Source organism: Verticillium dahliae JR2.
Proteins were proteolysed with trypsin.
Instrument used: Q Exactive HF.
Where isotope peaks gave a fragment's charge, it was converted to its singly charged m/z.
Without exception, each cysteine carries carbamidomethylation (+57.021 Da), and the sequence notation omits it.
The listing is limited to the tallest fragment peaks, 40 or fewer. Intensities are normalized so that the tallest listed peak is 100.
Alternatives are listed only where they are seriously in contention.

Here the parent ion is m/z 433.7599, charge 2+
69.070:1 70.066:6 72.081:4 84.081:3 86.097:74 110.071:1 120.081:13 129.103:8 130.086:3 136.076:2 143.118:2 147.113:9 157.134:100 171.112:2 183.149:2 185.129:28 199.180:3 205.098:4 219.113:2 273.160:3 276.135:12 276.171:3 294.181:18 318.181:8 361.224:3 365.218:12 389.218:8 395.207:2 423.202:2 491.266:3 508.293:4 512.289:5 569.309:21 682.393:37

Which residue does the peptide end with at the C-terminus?
The residue is lysine (K).

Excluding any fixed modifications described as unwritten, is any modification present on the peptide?
No.

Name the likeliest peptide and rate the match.
AILGFAFK
Match probability: 99%

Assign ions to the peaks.
147.113 -> y1 | 294.181 -> y2 | 365.218 -> y3 | 512.289 -> y4 | 569.309 -> y5 | 682.393 -> y6 | 185.129 -> b2 | 129.103 -> y1-H2O | 130.086 -> y1-NH3 | 276.171 -> y2-H2O | 157.134 -> a2 | 143.118 -> int LG-CO | 171.112 -> int LG | 205.098 -> int GF | 219.113 -> int FA | 276.135 -> int GFA | 318.181 -> int LGF | 389.218 -> int LGFA | 423.202 -> int GFAF | 84.081 -> immonium K-NH3 | 86.097 -> immonium L/I | 120.081 -> immonium F

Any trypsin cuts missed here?
None present.

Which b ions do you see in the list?
b2.

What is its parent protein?
UDP-glucose 6-dehydrogenase (BJF96_g5730, A0AA44WFT5), residues 420 to 427 (shared; other genes: 1).

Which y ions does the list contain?
y1, y2, y3, y4, y5 and y6.